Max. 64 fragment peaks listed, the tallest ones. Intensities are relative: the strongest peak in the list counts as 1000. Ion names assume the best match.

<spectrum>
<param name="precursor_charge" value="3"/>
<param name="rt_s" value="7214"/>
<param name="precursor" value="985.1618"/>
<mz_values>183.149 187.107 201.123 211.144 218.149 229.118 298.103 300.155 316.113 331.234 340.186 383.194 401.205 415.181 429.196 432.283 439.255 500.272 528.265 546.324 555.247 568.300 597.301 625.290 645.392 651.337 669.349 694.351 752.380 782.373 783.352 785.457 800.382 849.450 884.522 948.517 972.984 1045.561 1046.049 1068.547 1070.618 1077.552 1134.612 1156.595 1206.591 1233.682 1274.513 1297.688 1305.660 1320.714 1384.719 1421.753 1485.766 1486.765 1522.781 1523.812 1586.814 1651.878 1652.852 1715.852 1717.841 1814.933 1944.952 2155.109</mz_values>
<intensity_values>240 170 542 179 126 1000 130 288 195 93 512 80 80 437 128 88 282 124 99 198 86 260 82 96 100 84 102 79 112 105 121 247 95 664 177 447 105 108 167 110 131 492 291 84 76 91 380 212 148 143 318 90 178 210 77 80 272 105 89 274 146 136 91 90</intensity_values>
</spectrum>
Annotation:
218.15,y2+
331.23,y3+
432.28,y4+
546.32,y5+
645.39,y6+
849.45,y8+
948.52,y9+
1134.61,y10+
1297.69,y11+
1384.72,y12+
1485.77,y13+
1586.81,y14+
1715.85,y15+
1814.93,y16+
1077.55,y19++
1156.60,y21++
229.12,b2+
300.16,b3+
415.18,b4+
528.27,b5+
800.38,b8+
785.46,y8-CH4SO+
884.52,y9-CH4SO+
1070.62,y10-CH4SO+
1233.68,y11-CH4SO+
1320.71,y12-CH4SO+
1045.56,y19-CH4SO++
1068.55,y19-H2O++
625.29,b6-NH3+
782.37,b8-H2O+
783.35,b8-NH3+
201.12,a2+
500.27,a5+
183.15,internal PI-CO
211.14,internal PI
298.10,internal EAD-H2O
316.11,internal EAD
340.19,internal PIE
429.20,internal EADL
439.26,internal PIEV
568.30,internal PIEVE
669.35,internal PIEVET
1486.77,y13+ isotope
Call: VEADLNGTPIEVETTSYK(cm)VGM(ox)VNTLAK [75%]

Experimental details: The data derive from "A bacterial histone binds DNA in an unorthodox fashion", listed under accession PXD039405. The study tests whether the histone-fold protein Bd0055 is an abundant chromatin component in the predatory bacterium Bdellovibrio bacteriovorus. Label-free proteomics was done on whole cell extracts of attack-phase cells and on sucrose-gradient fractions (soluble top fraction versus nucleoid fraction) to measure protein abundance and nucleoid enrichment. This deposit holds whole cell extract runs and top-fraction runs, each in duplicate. Experimental condition: organism: Bdellovibrio bacteriovorus; material: cells; extract: whole cell extract; method: Q Exactive, HCD, 120 min gradient. Protease used: trypsin. The spectra were recorded with HCD fragmentation.